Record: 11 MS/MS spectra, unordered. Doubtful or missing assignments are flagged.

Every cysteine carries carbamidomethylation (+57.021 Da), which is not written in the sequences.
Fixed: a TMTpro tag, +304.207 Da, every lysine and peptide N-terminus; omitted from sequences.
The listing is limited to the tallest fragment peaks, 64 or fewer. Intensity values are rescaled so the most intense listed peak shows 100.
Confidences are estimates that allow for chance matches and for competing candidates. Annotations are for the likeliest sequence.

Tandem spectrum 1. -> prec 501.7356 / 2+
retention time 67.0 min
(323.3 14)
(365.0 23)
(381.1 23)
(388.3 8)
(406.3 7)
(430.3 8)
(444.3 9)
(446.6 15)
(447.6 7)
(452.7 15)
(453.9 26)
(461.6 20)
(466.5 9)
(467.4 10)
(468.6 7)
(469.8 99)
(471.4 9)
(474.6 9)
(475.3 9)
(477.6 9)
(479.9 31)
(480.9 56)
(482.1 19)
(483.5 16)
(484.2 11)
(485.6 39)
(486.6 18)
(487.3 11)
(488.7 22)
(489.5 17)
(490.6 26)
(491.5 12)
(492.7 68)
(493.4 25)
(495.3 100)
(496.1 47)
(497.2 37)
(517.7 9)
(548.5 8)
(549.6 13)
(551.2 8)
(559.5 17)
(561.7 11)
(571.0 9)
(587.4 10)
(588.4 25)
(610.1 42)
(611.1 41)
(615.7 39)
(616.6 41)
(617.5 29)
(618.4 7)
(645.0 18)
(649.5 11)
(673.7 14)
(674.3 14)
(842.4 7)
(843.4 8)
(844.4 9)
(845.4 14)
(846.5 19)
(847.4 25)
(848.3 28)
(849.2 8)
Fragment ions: none
Proposed sequence: none found
Neutral mass: 1001.457 Da

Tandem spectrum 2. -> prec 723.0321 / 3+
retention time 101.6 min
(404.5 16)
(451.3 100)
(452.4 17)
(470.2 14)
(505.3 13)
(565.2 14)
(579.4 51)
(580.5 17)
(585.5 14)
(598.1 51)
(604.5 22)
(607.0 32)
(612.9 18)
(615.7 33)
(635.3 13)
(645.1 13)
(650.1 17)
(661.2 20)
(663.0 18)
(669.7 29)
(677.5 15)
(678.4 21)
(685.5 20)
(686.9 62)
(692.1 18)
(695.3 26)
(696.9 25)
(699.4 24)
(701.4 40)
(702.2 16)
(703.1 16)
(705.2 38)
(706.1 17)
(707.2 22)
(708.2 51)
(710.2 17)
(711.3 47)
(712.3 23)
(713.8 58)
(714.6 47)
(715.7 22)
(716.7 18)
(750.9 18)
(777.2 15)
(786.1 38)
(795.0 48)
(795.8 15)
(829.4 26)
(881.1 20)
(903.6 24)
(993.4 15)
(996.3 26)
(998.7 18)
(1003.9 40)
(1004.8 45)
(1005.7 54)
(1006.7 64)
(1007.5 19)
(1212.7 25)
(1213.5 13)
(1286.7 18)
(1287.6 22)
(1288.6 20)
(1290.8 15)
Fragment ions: y1 +K at 451.3, y2 +Q at 579.4, y3 +E at 708.2, y7^2 at 585.5, y8^2 +E at 650.1, b8 at 1212.7, b8^2 at 607.0, b9^2 +C at 686.9, b11^2 +SE at 795.0, b8-H2O^2 at 598.1, b11-H2O^2 at 786.1, y1 13C at 452.4, y2 13C at 580.5, b8 13C at 1213.5
Proposed sequence: DFSNTETLCSEQK
ID confidence: high, 85%
Calculated mass: 2166.0760 Da; Explained intensity: 30%; Neutral mass: 2166.074 Da

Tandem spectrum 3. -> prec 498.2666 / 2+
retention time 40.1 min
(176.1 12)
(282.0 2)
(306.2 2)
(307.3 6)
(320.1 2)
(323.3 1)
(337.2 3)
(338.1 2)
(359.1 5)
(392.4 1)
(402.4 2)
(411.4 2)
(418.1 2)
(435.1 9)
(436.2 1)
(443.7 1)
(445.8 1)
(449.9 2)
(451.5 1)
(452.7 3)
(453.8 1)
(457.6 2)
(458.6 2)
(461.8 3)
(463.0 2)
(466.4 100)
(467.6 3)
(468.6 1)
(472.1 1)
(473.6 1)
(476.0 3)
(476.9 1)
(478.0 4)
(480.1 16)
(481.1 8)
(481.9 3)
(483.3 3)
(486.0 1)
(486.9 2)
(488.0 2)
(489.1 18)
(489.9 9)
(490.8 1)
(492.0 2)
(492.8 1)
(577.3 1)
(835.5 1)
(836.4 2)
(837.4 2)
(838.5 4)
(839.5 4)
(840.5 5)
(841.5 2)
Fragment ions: none
Proposed sequence: no reliable match
Neutral mass: 994.519 Da

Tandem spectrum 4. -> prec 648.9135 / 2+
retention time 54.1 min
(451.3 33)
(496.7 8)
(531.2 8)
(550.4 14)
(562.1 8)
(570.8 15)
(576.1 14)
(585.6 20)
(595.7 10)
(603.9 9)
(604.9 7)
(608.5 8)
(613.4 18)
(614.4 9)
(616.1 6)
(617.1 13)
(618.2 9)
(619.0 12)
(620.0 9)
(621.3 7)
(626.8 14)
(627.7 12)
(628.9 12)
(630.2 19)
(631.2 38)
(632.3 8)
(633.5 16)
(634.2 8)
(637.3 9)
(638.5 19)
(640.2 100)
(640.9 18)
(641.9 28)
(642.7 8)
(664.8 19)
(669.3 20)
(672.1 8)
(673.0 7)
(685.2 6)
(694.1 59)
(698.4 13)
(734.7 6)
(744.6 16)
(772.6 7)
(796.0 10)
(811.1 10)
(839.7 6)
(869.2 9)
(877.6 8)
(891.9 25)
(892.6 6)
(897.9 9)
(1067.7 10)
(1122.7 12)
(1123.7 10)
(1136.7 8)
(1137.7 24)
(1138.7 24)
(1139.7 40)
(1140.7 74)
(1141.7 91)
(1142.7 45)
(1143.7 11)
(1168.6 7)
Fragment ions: none
Proposed sequence: no reliable match
Neutral mass: 1295.812 Da

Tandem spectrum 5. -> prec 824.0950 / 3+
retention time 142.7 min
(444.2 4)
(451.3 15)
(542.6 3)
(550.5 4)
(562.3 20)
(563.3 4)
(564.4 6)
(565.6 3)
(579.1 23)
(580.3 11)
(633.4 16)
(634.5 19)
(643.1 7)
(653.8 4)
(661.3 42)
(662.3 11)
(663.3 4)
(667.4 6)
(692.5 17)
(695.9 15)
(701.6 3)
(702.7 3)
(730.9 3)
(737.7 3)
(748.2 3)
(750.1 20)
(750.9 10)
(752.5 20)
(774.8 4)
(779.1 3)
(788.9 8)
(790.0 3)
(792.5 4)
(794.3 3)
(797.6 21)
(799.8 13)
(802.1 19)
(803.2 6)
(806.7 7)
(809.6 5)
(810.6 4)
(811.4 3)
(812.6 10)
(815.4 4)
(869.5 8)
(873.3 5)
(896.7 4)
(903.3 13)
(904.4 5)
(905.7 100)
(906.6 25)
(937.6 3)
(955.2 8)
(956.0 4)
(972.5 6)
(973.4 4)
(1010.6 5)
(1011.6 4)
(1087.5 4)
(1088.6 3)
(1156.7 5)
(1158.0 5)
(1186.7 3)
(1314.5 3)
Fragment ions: none
Proposed sequence: no confident match
Neutral mass: 2469.263 Da

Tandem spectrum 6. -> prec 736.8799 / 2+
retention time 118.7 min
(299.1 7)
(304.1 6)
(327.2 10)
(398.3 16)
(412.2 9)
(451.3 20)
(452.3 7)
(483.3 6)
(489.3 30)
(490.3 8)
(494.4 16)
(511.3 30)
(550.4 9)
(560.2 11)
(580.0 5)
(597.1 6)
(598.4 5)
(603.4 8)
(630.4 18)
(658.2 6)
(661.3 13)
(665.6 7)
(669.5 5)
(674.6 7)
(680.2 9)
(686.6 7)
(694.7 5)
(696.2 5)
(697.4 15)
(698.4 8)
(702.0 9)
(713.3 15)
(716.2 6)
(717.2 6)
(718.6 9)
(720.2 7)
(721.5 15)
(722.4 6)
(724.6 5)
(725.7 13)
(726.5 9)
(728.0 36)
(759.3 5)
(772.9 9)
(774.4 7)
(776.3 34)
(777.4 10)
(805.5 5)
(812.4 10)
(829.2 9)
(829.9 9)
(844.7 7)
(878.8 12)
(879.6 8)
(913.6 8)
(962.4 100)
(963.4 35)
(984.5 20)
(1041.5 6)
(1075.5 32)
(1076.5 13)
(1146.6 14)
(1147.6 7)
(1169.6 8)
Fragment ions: none
Proposed sequence: no peptide assigned
Neutral mass: 1471.745 Da

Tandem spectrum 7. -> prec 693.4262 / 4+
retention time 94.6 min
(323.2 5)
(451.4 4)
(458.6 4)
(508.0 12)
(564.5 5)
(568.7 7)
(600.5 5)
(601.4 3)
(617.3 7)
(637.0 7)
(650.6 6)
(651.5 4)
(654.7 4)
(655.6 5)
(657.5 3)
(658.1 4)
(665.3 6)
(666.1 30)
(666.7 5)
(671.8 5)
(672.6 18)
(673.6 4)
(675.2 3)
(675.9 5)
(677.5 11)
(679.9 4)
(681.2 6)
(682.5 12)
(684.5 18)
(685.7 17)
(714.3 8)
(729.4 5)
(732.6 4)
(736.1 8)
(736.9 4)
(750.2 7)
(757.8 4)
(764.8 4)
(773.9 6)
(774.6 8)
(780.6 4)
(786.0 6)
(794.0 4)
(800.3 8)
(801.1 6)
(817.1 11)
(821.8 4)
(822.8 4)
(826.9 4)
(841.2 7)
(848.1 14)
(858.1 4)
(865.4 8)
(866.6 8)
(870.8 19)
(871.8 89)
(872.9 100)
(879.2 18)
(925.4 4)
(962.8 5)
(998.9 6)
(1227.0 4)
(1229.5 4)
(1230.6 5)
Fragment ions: y11^2 at 800.3, b3 +QKP at 962.8, b15^3 at 866.6
Proposed sequence: QKPIPVSLM[Oxidation]TPKFSLR
ID confidence: low, 55%
Neutral mass: 2769.676 Da

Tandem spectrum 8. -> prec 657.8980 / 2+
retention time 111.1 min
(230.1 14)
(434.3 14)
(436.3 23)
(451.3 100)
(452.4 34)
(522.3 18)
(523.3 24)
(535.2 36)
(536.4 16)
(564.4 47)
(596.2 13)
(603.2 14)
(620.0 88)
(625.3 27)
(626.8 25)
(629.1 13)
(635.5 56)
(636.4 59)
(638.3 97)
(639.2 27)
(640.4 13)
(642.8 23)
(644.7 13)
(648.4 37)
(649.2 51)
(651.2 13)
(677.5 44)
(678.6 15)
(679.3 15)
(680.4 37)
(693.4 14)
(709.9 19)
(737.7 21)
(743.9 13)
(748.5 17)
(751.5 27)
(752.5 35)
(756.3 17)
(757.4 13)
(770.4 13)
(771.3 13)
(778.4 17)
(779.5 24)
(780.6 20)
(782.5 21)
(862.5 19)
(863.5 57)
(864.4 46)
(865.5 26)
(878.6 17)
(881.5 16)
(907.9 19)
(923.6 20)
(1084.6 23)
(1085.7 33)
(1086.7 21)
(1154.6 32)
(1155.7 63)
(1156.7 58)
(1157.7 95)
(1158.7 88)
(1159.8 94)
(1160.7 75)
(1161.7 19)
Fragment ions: none
Proposed sequence: unknown
Neutral mass: 1313.781 Da

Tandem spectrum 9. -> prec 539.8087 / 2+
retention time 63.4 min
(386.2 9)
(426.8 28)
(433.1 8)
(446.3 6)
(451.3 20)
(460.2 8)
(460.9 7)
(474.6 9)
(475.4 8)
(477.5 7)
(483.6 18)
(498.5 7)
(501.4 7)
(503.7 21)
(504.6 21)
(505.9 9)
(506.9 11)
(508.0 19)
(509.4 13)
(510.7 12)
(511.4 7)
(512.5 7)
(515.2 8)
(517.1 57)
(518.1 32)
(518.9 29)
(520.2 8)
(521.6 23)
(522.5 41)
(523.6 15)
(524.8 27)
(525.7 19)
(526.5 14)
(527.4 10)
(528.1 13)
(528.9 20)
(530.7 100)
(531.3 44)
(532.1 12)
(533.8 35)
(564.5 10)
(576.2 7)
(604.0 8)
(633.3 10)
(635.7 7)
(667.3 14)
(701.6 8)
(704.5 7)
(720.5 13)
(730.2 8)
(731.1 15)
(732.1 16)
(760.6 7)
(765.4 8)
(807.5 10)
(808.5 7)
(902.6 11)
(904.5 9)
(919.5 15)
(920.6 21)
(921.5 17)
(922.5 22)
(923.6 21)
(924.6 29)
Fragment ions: y4 at 446.3, y5 +A at 517.1, b4 at 633.3, b5 +S at 720.5, b6 +S at 807.5, b7 +P at 904.5, precursor-H2O^2 at 530.7, b6 13C at 808.5
Proposed sequence: AVSASSPR
ID confidence: moderate, 70%
Neutral mass: 1077.603 Da

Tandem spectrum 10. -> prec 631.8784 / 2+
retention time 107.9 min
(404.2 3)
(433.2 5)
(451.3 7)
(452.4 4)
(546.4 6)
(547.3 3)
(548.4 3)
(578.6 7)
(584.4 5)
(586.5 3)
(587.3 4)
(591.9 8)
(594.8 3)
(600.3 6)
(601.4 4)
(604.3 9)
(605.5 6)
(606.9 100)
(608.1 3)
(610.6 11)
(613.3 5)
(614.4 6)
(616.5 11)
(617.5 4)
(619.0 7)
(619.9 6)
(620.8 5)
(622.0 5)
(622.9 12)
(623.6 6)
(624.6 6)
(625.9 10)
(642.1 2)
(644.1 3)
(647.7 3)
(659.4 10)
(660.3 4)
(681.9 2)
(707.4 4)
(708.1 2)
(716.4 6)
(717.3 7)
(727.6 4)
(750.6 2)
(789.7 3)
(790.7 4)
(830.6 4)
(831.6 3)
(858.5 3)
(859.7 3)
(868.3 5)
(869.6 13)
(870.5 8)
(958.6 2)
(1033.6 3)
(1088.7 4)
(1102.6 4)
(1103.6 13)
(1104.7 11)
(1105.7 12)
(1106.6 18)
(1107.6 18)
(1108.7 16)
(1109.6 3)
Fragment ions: y5 at 604.3, y6 +I at 717.3, b1 +Q at 433.2, b2 +I at 546.4, b3 +I at 659.4, b4 +G at 716.4, b7 +PFQ at 1088.7, precursor-H2O^2 at 622.9, b3 13C at 660.3
Proposed sequence: QIIGPFQR
ID confidence: moderate, 75%
Neutral mass: 1261.742 Da

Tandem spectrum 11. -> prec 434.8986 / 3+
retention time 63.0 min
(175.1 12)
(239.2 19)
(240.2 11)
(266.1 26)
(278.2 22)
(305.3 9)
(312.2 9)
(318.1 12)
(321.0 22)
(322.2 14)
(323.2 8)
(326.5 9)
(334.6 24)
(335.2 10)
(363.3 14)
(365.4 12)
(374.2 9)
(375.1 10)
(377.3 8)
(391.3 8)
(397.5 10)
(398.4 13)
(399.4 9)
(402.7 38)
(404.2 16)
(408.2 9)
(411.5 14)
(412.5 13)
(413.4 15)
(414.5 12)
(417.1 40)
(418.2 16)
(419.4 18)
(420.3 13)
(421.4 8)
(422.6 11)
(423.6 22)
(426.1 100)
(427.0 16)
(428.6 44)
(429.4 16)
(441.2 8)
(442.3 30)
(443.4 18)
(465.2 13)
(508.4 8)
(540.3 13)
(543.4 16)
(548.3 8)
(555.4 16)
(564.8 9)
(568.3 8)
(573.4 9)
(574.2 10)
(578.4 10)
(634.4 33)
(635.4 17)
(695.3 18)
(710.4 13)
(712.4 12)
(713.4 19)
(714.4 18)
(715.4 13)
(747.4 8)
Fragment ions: y1 +R at 175.1, y2 +H at 312.2, y3 +E at 441.2, y4 +V at 540.3, y5^2 +Q at 334.6, y6^2 +G at 363.3, b1 +C at 465.2, b2 +L at 578.4, b7^2 at 564.8
Proposed sequence: CLGQVEHR
ID confidence: high, 90%
Calculated mass: 1301.6835 Da; Explained intensity: 11%; Neutral mass: 1301.674 Da

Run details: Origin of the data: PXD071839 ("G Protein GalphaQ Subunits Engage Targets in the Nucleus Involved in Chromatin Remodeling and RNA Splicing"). The sample was sourced from Homo sapiens. Recorded for this sample: strain: HEK293A; material: cells; extract: streptavidin pulldown of biotinylated proteins; multiplexed conditions: Galphaq(Q209L)-TurboID, Galphaq(wild type)-TurboID, TurboID-CaaX control. Protease for the digest: trypsin. The mass spectrometer used was Orbitrap Fusion, with CID as the fragmentation method. Low-resolution MS/MS; allow 0.5 m/z on fragment masses.